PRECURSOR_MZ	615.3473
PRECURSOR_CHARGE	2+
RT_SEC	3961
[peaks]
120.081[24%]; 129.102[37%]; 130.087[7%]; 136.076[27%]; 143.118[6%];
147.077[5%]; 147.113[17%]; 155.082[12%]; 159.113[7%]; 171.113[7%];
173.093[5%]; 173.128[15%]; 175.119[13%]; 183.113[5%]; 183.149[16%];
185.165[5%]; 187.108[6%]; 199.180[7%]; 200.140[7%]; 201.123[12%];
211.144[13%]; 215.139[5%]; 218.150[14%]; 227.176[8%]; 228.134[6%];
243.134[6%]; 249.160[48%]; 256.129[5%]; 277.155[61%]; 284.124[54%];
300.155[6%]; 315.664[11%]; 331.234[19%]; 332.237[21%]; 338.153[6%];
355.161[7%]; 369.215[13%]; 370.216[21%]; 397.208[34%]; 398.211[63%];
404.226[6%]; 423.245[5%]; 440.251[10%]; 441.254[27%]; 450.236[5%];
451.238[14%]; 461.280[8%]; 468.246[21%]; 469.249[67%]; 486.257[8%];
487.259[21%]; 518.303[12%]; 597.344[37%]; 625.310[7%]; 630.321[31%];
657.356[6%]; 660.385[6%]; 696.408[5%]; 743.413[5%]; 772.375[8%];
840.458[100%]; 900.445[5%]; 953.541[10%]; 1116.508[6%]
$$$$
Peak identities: 175.119 (y_1 +R), 404.226 (y_4 +ASA), 630.321 (y_6 +PE), 315.664 (y_6^2), 840.458 (y_8 +PL), 953.541 (y_9 +I), 277.155 (b_2 +IY), 249.160 (a_2), 136.076 (imm(Y))
Matches: {"IYIPLPEASAR": "near certain"}
PTMs: none
Molecular formula: C57H92N14O16
Calculated monoisotopic mass: 1228.6816 Da
Mass error: -1.2 ppm
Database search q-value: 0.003
Protein: vesicle-fusing ATPase (VPS4B, A0A2B4RWH1)
Protein positions: 299-309
Precursor neutral mass: 1228.680 Da

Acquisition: Source species: Stylophora pistillata. Recorded for this sample: material: whole body tissue; treatment: seawater pCO2 ~480 ppm (control); time: 62 days; medium: seawater at 28 C; method: Q Exactive HF, label-free. Cleavage enzyme: trypsin. The method of fragmentation was HCD.